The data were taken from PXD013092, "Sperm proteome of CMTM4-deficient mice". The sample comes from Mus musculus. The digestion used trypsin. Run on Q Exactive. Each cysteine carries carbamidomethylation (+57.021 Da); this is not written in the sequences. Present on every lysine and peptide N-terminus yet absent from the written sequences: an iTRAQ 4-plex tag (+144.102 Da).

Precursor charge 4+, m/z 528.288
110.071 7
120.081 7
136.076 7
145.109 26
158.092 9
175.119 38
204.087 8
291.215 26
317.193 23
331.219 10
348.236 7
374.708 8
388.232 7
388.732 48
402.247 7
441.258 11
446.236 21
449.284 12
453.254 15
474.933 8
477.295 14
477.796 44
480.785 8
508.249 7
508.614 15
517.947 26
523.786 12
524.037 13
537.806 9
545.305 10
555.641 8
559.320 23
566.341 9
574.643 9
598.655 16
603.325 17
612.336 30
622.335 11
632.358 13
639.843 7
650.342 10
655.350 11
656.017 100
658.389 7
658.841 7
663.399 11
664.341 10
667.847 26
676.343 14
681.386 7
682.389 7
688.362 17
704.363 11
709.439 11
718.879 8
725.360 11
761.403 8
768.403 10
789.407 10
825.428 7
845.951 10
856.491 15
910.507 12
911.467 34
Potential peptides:
1. MLKDEMNKEIEAAR (confidence 0.99)
Mods: only the fixed ones; Calculated mass: 2109.1288 Da; Protein match: Outer dense fiber protein 2 (Odf2, A3KGV1); Protein positions: 573-586; Organism: Mus musculus
Annotation:
mz,ion
145.109,intact tag
158.092,y(1)-NH3+
175.119,y(1)+
317.193,y(3)+
331.219,b(3)++
388.232,int. KD
388.732,b(4)++
402.247,int. KE
446.236,y(4)+
453.254,b(5)++
474.933,b(8)+++
480.785,y(7)++
517.947,b(9)+++
523.786,precursor-H2O++++
524.037,precursor-NH3++++
537.806,y(8)++
555.641,b(10)+++
559.320,y(5)+
574.643,y(12)+++
598.655,b(11)+++
603.325,y(9)++
612.336,y(13)+++
622.335,b(12)+++
658.841,y(10)-H2O++
667.847,y(10)++
688.362,y(6)+
725.360,y(11)++